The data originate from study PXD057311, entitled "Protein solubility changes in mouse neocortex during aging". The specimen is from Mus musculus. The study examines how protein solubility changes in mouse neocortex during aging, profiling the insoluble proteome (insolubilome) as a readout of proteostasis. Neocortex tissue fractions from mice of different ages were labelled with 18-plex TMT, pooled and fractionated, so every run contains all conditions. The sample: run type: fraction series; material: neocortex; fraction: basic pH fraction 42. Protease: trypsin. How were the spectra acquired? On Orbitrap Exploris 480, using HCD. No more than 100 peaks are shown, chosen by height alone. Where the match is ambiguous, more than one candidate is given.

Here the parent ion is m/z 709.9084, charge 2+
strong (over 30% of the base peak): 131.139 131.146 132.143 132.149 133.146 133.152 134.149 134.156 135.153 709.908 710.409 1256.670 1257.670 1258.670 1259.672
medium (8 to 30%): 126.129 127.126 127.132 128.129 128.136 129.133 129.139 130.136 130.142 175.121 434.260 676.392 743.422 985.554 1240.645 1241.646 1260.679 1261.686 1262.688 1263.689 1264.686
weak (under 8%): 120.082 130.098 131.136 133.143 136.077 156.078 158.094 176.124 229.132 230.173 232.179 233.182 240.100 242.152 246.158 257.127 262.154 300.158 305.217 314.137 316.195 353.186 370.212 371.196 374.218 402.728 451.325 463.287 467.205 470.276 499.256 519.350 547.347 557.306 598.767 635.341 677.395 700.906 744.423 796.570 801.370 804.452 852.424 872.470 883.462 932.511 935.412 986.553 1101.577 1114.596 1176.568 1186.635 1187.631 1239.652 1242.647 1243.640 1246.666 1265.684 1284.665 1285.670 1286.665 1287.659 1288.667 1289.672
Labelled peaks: 175.121: y1 | 246.158: y2 | 374.218: y3 | 743.422: y6 | 872.470: y7 | 985.554: y8 | 434.260: b1 | 547.347: b2 | 676.392: b3 | 804.452: b4 | 932.511: b5 | 158.094: y1-NH3 | 229.132: y2-NH3 | 470.276: y4-NH3 | 519.350: a2 | 700.906: precursor-H2O^2+ | 709.908: precursor^2+ | 353.186: internal LEQ-H2O | 370.212: internal QQL | 371.196: internal LEQ | 499.256: internal LEQQ | 305.217: tag ion | 126.129: tag reporter | 127.126: tag reporter | 127.132: tag reporter | 128.129: tag reporter | 128.136: tag reporter | 129.133: tag reporter | 129.139: tag reporter | 130.136: tag reporter | 130.142: tag reporter | 131.136: tag reporter | 131.139: tag reporter | 131.146: tag reporter | 132.143: tag reporter | 132.149: tag reporter | 133.143: tag reporter | 133.146: tag reporter | 133.152: tag reporter | 134.149: tag reporter | 134.156: tag reporter | 135.153: tag reporter | 176.124: y1 13C | 677.395: b3 13C | 710.409: precursor^2+ 13C | 744.423: y6 13C | 986.553: y8 13C
Possible peptides:
  [+304.2071]-ELEQQLQAR (prob. 99%)
Calculated monoisotopic mass: 1417.7850 Da | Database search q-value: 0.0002 | Protein match: EF-hand calcium-binding domain-containing protein 4A (Cracr2b, Q80ZJ8) | Location: 256-264 | Neutral mass: 1417.802 Da | Order not shown by the fragments: none